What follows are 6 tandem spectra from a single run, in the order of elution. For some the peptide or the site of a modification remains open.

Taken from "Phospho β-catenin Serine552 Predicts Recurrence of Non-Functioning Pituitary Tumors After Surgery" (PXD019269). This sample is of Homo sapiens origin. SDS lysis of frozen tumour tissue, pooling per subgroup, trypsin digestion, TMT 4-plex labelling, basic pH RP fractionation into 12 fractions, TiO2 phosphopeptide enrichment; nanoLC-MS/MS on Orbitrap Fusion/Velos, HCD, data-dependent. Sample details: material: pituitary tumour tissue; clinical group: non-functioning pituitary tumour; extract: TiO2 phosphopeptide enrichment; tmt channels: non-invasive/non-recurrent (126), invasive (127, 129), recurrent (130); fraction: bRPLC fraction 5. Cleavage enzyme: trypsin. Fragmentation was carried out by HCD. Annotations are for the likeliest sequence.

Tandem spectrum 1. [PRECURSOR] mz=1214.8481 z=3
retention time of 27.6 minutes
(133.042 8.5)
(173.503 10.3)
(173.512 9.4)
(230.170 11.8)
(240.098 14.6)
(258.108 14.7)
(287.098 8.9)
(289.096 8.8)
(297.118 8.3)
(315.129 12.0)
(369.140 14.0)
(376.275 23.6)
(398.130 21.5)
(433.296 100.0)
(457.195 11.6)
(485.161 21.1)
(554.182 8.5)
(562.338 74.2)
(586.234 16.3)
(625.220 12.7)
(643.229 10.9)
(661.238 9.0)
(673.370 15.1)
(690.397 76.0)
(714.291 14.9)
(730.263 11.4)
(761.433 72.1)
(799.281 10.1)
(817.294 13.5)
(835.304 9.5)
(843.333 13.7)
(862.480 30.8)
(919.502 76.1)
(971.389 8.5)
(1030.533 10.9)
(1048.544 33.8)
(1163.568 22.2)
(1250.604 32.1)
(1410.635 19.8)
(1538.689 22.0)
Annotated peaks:
ion	m/z
y1	376.275
y2	433.296
y3	562.338
y4	690.397
y5	761.433
y6	862.480
y7	919.502
y8	1048.544
y9	1163.568
y10	1250.604
y11	1410.635
y13	1538.689
b8	661.238
b10	835.304
y4-NH3	673.370
y8-H2O	1030.533
b5-H2O	398.130
b6-H2O	485.161
b8-H2O	643.229
b9-H2O	730.263
b10-H2O	817.294
internal EQ-H2O	240.098
internal EQ	258.108
internal GGGD	287.098
internal GAC[+57.0215]	289.096
internal EQG-H2O	297.118
internal EQG	315.129
internal PTEE	457.195
internal PTEEE	586.234
internal PTEEEQ	714.291
imm(C(cam))	133.042
intact tag	230.170
Possible sequences:
* EGGGDSSASSPTEEEQEQGEIGAC[+57.0215]SDEGTAQEGK[+229.1629], probability 90%

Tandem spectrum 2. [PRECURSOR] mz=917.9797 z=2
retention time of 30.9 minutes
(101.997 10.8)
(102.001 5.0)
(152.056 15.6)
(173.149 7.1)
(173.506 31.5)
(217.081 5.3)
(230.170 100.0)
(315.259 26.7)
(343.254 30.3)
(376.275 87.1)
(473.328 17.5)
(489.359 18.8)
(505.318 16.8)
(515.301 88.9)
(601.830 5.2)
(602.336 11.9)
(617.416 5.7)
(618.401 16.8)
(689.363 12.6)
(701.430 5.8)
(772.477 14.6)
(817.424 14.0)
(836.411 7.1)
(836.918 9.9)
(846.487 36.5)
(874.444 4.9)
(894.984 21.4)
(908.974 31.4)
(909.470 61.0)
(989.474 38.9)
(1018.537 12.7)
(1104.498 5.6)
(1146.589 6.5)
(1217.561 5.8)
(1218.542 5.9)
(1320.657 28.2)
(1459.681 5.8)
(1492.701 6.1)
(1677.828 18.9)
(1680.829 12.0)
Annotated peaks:
ion	m/z
y1	376.275
y2	505.318
y3	618.401
y5	846.487
y7	1018.537
y8	1146.589
y10	1320.657
y12	1492.701
b1	343.254
b3	515.301
b4	602.336
b5	689.363
b6	817.424
b7	874.444
b8	989.474
b10	1217.561
b12	1459.681
a1	315.259
precursor-H2O++	908.974
precursor-NH3++	909.470
intact tag	230.170
Possible sequences:
* [+229.1629]-IGDSSQGDNNLQ[+0.9840]K[+229.1629], probability 90%
* [+229.1629]-IGDSSQGDN[+0.9840]NLQK[+229.1629], probability 5%

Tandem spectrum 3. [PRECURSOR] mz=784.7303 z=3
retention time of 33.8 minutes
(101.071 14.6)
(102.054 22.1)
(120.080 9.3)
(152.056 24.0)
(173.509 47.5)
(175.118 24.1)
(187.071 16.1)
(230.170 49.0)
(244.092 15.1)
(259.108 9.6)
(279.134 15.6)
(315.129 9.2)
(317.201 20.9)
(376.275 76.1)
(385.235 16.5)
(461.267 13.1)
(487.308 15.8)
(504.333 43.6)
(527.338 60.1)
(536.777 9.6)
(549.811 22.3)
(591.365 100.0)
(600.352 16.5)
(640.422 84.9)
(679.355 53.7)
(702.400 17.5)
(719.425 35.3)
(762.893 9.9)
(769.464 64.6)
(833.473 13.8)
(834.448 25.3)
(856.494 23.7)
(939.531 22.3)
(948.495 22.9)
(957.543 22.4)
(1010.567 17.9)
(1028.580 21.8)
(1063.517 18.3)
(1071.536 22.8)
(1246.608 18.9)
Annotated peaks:
ion	m/z
y1	376.275
y2	504.333
y3	591.365
y4	719.425
y5	834.448
y6	948.495
y7	1063.517
b1	317.201
b3	527.338
b4	640.422
b5	769.464
b6	856.494
b7	957.543
b8	1028.580
y2-NH3	487.308
y4-NH3	702.400
b7-H2O	939.531
b8-H2O	1010.567
internal N[+0.9840]Q	244.092
imm(Q)	101.071
imm(E)	102.054
intact tag	230.170
Possible sequences:
* [+229.1629]-SPLIESTANM[+15.9949]DNN[+0.9840]QSQK[+229.1629], probability 80%
* [+229.1629]-SPLIESTANM[+15.9949]DN[+0.9840]NQSQK[+229.1629], probability 15%

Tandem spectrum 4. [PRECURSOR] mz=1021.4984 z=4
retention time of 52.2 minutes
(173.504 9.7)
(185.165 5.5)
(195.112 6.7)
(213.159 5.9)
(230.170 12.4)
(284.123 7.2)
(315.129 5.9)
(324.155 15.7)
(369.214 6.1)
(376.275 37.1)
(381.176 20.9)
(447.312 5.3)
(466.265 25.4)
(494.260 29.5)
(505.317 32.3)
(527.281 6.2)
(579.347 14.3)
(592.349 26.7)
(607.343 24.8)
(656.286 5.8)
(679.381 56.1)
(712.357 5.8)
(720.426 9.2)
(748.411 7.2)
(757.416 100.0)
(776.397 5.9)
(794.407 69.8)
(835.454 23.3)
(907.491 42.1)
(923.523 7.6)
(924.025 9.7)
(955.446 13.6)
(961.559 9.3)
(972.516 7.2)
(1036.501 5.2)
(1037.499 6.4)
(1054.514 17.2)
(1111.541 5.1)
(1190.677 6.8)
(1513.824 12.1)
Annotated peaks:
ion	m/z
y1	376.275
y2	505.317
y3	592.349
y4	679.381
y5	794.407
y6	907.491
y9	1190.677
y12	1513.824
y12++	757.416
b2	213.159
b5	527.281
b7	712.357
b10	955.446
b11	1054.514
b12	1111.541
y5-H2O	776.397
y12-H2O++	748.411
b11-H2O	1036.501
a2	185.165
internal PP	195.112
internal PEG	284.123
internal EGQ	315.129
internal PPE	324.155
internal PPEG	381.176
internal PPEGL	494.260
internal PPEGLL	607.343
intact tag	230.170
b11-H2O iso1	1037.499
Possible sequences:
* IVEGQGQGADVGPSADEVNNNTC[+57.0215]SAVPPEGLLLDSSEK[+229.1629], probability 90%

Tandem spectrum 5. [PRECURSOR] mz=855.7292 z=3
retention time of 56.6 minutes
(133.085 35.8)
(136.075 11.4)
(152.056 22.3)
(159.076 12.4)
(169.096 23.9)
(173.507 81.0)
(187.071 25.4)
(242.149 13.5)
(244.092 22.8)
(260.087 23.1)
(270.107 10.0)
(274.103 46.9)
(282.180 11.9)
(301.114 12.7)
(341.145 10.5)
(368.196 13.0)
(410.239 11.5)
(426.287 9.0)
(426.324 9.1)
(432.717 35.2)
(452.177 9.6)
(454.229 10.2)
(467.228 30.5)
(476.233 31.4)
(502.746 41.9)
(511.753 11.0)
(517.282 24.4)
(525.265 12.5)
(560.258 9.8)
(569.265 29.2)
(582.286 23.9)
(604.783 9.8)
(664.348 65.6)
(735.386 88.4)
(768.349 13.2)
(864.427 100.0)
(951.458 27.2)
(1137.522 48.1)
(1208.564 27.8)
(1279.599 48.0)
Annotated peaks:
ion	m/z
b3	517.282
b4	664.348
b5	735.386
b6	864.427
b7	951.458
b9	1137.522
b10	1208.564
b11	1279.599
y3-H2O	260.087
internal SA	159.076
internal PA	169.096
internal AD	187.071
internal LQ	242.149
internal QD	244.092
internal GDP	270.107
internal SAD	274.103
internal PAL	282.180
internal QGD	301.114
internal GDPA	341.145
internal PALQ	410.239
internal PALQD	525.265
Possible sequences:
* [+229.1629]-GTEFAESADAALQGDPALQDAGDS, probability 90%

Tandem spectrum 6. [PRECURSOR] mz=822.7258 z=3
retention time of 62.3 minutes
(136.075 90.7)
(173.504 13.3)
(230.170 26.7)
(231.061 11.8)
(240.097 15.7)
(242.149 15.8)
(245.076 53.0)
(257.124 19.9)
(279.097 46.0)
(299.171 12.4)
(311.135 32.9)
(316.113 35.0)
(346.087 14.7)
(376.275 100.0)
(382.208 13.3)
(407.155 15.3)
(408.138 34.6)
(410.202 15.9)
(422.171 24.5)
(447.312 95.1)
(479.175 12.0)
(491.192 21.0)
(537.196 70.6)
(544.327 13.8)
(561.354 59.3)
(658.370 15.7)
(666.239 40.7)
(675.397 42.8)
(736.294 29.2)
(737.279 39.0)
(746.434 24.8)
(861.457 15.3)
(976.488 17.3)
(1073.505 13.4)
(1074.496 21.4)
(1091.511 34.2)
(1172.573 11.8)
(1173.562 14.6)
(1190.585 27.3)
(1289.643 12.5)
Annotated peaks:
ion	m/z
y7	861.457
y8	976.488
y9	1091.511
y9-H2O	1073.505
y9-NH3	1074.496
intact tag	230.170
Possible sequences:
* [+229.1629]-SLSLC[+57.0215]SC[+57.0215]HISDDGINRM[+15.9949]VR as its M+1 isotope, probability 50%
* [+229.1629]-SLSLC[+57.0215]SC[+57.0215]HISDDGIN[+0.9840]RM[+15.9949]VR, probability 5%
* anything else, probability 45%